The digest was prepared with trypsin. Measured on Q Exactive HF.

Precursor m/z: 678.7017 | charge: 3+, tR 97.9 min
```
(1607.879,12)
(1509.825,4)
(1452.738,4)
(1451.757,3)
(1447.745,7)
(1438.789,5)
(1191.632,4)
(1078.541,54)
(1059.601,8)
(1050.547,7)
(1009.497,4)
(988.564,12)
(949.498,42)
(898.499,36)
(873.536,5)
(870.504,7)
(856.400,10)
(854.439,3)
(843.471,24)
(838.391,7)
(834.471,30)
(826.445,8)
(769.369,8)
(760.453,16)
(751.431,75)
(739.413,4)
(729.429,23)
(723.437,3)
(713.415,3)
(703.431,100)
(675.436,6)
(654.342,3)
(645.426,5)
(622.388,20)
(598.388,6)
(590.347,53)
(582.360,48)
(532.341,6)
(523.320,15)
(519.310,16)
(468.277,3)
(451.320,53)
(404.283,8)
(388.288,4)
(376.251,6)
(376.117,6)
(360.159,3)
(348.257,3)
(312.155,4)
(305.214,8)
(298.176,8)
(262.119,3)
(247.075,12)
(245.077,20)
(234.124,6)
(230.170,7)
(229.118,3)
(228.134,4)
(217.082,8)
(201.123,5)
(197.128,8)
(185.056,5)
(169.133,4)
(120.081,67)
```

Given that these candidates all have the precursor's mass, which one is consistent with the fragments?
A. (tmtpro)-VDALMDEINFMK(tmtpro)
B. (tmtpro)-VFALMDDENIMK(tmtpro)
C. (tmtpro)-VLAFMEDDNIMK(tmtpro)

Choice A ((tmtpro)-VDALMDEINFMK(tmtpro)). Looking at matched b and y ions, we get 13 for A, 5 for B and 4 for C.

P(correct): 99%
Identified fragments:
b4 703.431
imm F 120.081
b7 1078.541
y1 451.320
b3 590.347
y2 582.360
b6 949.498
b5 834.471
y4 843.471
y3 729.429
int. DE 245.077
b2 519.310
int. MD 247.075
int. DE-CO 217.082
y4-NH3 826.445
b1 404.283
whole tag 305.214
a7 1050.547
int. NF-CO 234.124
a4 675.436
int. MDE 376.117
b10 1452.738
int. IN 228.134
b8 1191.632
int. LMD 360.159
int. NF 262.119